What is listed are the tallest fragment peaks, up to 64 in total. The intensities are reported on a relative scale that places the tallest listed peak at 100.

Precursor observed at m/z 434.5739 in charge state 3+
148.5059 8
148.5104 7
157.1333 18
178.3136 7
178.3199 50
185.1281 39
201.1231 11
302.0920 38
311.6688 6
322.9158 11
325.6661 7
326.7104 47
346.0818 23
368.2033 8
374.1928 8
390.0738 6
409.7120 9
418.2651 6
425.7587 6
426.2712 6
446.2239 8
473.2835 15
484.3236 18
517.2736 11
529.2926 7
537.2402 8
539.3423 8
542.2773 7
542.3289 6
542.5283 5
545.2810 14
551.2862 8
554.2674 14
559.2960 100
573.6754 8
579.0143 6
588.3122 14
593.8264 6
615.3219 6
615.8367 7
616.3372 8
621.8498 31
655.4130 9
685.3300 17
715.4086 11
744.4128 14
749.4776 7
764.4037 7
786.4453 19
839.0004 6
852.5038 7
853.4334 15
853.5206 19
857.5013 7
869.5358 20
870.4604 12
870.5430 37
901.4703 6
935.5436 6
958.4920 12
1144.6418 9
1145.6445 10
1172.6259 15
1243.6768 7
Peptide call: ALDELRADGTLK
Estimated confidence: 0.99
Lower-ranked matches: -
Molecular formula: C55H96N16O20
Monoisotopic mass: 1300.6987 Da
Share of listed intensity explained: 35%
Cleavages seen: 9 of 11
Order not shown by the fragments: D3-E4, T10-L11
Peak assignments:
157.13	a2
185.13	b2
201.12	y4-NH3++
418.27	y4
446.22	c4
517.27	z5
542.28	b5
551.29	z10++
559.30	y10++
588.31	z6
615.84	y11++
616.34	y11++ iso1
715.41	c6
744.41	z7
786.45	c7
857.50	z8
901.47	c8
958.49	c9
1172.63	c11

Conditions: Experimental condition: organism: Homo sapiens; method: Orbitrap Fusion Lumos, trypsin digest, EThcD. The peptides come from proteins digested with trypsin. The peptide ions were fragmented by EThcD.